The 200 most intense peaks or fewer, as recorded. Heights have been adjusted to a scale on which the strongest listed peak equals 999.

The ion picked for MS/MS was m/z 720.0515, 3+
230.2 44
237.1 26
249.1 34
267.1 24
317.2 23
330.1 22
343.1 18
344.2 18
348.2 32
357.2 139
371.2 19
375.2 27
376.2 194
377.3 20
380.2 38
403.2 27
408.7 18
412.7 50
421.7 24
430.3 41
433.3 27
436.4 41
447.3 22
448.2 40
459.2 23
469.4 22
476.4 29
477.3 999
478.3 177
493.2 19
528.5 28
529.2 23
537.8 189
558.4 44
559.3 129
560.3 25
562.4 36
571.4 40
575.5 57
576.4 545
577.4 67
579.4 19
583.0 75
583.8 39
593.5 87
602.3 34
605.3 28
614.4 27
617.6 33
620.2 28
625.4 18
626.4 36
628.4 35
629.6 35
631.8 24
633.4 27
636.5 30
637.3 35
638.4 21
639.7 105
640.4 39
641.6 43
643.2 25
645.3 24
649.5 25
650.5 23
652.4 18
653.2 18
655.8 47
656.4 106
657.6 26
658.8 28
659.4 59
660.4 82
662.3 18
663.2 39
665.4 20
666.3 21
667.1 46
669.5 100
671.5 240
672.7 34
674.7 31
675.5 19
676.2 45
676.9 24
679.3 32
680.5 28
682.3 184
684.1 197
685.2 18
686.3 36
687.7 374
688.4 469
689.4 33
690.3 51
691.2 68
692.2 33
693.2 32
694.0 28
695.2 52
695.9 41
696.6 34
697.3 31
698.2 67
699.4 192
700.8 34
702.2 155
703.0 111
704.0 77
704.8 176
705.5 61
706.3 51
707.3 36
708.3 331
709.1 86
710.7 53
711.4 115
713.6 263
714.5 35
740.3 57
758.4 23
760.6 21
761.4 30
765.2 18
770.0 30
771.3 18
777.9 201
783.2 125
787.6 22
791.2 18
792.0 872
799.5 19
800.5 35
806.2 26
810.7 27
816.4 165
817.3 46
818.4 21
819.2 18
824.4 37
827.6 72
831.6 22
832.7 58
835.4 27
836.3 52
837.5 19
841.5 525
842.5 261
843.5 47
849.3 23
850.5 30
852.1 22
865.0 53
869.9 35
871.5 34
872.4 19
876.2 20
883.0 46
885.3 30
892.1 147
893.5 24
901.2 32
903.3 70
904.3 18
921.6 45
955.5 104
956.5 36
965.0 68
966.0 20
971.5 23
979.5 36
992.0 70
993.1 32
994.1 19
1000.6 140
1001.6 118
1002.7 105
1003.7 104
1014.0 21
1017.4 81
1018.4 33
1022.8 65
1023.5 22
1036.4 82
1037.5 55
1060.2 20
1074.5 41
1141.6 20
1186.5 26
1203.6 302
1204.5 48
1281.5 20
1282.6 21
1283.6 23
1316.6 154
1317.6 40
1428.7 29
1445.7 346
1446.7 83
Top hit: [+229.1629]-SLEQESNGEIEHVTK[+229.1629] (almost certain, 99%)
Monoisotopic mass: 2157.1319 Da; Precursor mass error: +0.3 ppm; Share of listed intensity explained: 42%; Backbone bonds with an ion: 12 of 14; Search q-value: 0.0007; Organism: Homo sapiens; Termini: one end was not made by the enzyme; Stretches of unproven order: Q4-E5, S6-N7
Peak labels:
- y1+, 376.2
- y2+, 477.3
- y3+, 576.4
- y4+, 713.6
- y4++, 357.2
- y5+, 842.5
- y6+, 955.5
- y8+, 1141.6
- b1+, 317.2
- b2+, 430.3
- b3+, 559.3
- b5+, 816.4
- b7+, 1017.4
- b8+, 1074.5
- b8++, 537.8
- b9+, 1203.6
- b10+, 1316.6
- b11+, 1445.7
- b12++, 792.0
- b13++, 841.5
- b14++, 892.1
- b9-H2O++, 593.5
- y1+ M+1, 377.3
- y2+ M+1, 478.3
- b3+ M+1, 560.3
- y3+ M+1, 577.4
- y4+ M+1, 714.5
- b5+ M+1, 817.3
- y5+ M+1, 843.5
- y6+ M+1, 956.5
- b7+ M+1, 1018.4
- b9+ M+1, 1204.5
- b10+ M+1, 1317.6
- b11+ M+1, 1446.7

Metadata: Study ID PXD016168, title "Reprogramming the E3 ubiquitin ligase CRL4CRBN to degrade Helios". The specimen is from Homo sapiens. Sample details: run type: fraction series; strain: Jurkat; material: cells; health: T-cell acute lymphoblastic leukemia cell line; time: 4 hours; tmt channels: vehicle (DMSO) x3, ALV1 1 µM, ALV2 1 µM; fraction: 6. The sample was digested using trypsin. Which instrument and fragmentation? Orbitrap Fusion Lumos and CID. MS2 resolution: low (0.5 m/z tolerance).